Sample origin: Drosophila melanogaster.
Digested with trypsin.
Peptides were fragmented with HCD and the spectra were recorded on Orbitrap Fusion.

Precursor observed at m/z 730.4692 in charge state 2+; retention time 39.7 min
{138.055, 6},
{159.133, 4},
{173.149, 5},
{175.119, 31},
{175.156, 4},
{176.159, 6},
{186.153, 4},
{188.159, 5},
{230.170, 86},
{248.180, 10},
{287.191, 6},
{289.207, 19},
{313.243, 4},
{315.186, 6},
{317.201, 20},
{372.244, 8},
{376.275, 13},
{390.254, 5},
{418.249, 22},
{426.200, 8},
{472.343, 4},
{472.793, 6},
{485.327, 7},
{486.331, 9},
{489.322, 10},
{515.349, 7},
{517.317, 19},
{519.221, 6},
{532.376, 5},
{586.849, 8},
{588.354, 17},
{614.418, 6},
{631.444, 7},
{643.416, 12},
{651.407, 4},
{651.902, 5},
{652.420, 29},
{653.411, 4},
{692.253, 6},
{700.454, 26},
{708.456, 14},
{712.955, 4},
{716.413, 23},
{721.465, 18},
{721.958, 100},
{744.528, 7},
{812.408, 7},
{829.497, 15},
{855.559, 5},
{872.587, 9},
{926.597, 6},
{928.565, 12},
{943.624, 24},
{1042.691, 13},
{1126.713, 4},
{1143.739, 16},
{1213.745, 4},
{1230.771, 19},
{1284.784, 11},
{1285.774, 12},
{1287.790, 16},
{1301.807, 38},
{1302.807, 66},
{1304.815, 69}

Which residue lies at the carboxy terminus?
R = arginine.

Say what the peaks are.
y1 +R (175.12), y2 +K(+229.16) (532.38), y3 +V (631.44), y4 +I (744.53), y5 +Q (872.59), y6 +A (943.62), y7 +V (1042.69), y8 +T (1143.74), b1 +(+229.16)-S (317.20), b2 +T (418.25), b3 +V (517.32), b4 +A (588.35), b5 +Q (716.41), b6 +I (829.50), b7 +V (928.57), b8²⁺ +K(+229.16) (643.42), y2-NH3 (515.35), y3-NH3 (614.42), y5-NH3 (855.56), y6-NH3 (926.60), y8-NH3 (1126.71), a1 (289.21), a2 (390.25), a3 (489.32), parent-H2O²⁺ (721.47), parent-NH3²⁺ (721.96), cleaved tag (230.17)

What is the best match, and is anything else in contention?
- (+229.16)-STVAQIVK(+229.16)R (0.99)

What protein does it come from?
ATP synthase subunit alpha, mitochondrial (blw, P35381), residues 253 to 261.